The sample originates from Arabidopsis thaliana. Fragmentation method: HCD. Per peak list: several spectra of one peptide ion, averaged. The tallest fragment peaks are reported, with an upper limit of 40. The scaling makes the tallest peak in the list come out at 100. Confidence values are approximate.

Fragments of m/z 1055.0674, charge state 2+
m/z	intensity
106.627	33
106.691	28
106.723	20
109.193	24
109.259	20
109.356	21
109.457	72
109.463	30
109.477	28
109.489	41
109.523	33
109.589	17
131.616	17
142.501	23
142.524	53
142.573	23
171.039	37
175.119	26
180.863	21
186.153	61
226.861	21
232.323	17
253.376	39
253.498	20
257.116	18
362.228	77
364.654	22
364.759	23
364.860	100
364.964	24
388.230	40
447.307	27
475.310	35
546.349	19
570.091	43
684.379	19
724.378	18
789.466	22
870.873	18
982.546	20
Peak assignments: {"175.119": "y1 +R", "388.230": "y3 +NV", "362.228": "b1 +(+304.21)-G", "475.310": "b2 +L", "546.349": "b3 +A", "789.466": "b6 +SVG", "447.307": "a2"}
Putative IDs:
#1 (+304.21)-GLASVGLTSLQSGMDNVR - 90%
Mods: an iTRAQ 8-plex tag on the N-terminus | Species: Arabidopsis thaliana